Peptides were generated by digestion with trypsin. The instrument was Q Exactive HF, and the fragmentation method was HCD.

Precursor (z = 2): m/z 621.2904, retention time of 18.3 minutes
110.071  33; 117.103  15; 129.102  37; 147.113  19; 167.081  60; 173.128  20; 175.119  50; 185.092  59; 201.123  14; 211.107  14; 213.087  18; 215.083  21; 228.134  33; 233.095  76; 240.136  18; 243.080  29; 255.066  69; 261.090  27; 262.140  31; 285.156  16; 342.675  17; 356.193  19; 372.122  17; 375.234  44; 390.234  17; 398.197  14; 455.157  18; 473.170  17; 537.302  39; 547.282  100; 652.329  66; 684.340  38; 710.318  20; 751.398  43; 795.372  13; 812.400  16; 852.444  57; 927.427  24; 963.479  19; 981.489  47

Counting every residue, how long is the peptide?
The peptide has 10 residues.

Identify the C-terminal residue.
K, that is, lysine.

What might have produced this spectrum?
EMETVDFKDK
Conf.: 0.99
Lower-ranked matches: none found

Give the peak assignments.
y1-18 at 129.10, y1 at 147.11, a2 at 233.10, b2-18 at 243.08, b2 at 261.09, y2 at 262.14, b3-18 at 372.12, y3 at 390.23, b4-18 at 473.17, y4 at 537.30, y5 at 652.33, y6 at 751.40, y7 at 852.44, y8-18 at 963.48, y8 at 981.49

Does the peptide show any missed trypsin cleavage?
1, after K8.